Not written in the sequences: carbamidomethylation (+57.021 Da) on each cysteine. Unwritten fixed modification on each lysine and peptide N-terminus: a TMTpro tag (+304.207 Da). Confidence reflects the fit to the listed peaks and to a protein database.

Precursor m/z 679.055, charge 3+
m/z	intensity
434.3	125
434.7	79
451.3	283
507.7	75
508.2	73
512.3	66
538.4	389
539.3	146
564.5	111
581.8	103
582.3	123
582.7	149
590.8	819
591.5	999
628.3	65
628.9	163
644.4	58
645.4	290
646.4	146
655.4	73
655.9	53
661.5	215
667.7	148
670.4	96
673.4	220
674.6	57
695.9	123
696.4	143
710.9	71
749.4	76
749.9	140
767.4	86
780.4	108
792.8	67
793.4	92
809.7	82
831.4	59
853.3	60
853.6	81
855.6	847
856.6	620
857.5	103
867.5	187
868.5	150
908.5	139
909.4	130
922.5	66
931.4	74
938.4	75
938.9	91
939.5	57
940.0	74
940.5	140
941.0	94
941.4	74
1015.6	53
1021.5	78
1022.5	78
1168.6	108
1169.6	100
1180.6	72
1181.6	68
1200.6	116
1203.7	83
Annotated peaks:
mz,ion
451.3,y1
538.4,y2
1180.6,y9
590.8,y9^2+
695.9,y11^2+
809.7,y14^2+
645.4,b4
855.6,b6
655.4,b11^2+
749.4,b13^2+
793.4,b14^2+
434.3,y1-NH3
673.4,prec-H2O^3+
539.3,y2 isotope
646.4,b4 isotope
Sequences that fit: {"LGAVPIPGENGGMSK": 0.90}
Modifications: only the fixed ones
Formula: C77[13C]14H153N19[15N]4O26S
Theoretical neutral mass: 2034.1429 Da
Explained intensity: 38%
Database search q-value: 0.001
From protein: Sugar ABC transporter, sugar-binding protein (KY5_1999c, A0A291Q6B2)
Residues: 297-311
Precursor neutral mass: 2034.143 Da
Residues the ladder does not order: G2-V4, P5-I6, P7-G11, G12-M13

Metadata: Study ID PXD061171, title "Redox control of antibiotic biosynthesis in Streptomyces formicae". Sample organism: Streptomyces formicae. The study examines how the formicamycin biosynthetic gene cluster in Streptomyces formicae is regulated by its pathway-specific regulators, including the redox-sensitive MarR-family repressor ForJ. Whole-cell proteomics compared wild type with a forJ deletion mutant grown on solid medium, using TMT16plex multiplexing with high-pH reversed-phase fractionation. The sample: material: whole-cell biomass; medium: SFM agar; time: 5 days growth. Digested with trypsin. Instrument used: Orbitrap Eclipse. Fragmentation used: CID. Fragment m/z values are accurate only to about 0.5.